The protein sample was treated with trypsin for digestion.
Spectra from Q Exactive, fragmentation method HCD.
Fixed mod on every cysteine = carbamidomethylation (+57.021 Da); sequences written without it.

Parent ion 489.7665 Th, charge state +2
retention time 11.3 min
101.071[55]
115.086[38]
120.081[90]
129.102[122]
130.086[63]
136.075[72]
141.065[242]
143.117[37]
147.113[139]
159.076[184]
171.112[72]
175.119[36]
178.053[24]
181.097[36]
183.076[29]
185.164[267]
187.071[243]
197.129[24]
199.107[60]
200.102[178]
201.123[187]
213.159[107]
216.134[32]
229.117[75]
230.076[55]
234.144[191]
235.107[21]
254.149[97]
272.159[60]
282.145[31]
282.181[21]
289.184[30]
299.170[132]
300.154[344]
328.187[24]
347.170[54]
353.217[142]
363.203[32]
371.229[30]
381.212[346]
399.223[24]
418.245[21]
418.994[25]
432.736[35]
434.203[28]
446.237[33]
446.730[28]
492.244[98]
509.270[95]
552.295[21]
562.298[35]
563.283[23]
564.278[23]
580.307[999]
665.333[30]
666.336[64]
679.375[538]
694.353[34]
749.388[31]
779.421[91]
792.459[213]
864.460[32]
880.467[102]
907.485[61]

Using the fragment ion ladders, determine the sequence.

Given a precursor m/z of 489.7665 and a charge of 2+, the neutral mass equals 977.518 Da.

y series, reading in from the C-terminus, initial value water plus a proton (19.018):
y1 147.113: +128.095 = K
y2 234.144: +87.031 = S
y3 381.212: +147.068 = F
y4 509.270: +128.058 = Q
y5 580.307: +71.037 = A
y6 679.375: +99.068 = V
y7 792.459: +113.084 = L/I
y8 907.485: +115.026 = D
End of the y ladder to MH+: 71.04 = A

Take a proton (1.007) as the start and read the b series from the N-terminus:
b(n) 187.071: +186.064 = tentatively W, or A + D, or E + G, order unknown
b(n) 300.154: +113.083 = L/I
b(n) 399.223: +99.069 = V

The peptide comes out as ADLVAQFSK, calculated mass 977.518 Da. The mass differences alone cannot distinguish L from I.

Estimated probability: 99%
Ions assigned: 101.071 is imm Q, 120.081 is imm F, 129.102 is y1-H2O+, 130.086 is y1-NH3+, 143.117 is int VA-CO, 147.113 is y1+, 159.076 is a2+, 171.112 is int VA, 185.164 is int LV-CO, 187.071 is b2+, 200.102 is int AQ, 201.123 is int DL-CO, 213.159 is int LV, 216.134 is y2-H2O+, 229.117 is int DL, 234.144 is y2+, 235.107 is int FS, 272.159 is a3+, 282.145 is b3-H2O+, 299.170 is int VAQ, 300.154 is b3+, 328.187 is int DLV, 347.170 is int AQF, 363.203 is y3-H2O+, 371.229 is a4+, 381.212 is y3+, 399.223 is b4+, 434.203 is int AQFS, 446.237 is int VAQF, 492.244 is y4-NH3+, 509.270 is y4+, 562.298 is y5-H2O+, 563.283 is y5-NH3+, 580.307 is y5+, 679.375 is y6+, 792.459 is y7+, 907.485 is y8+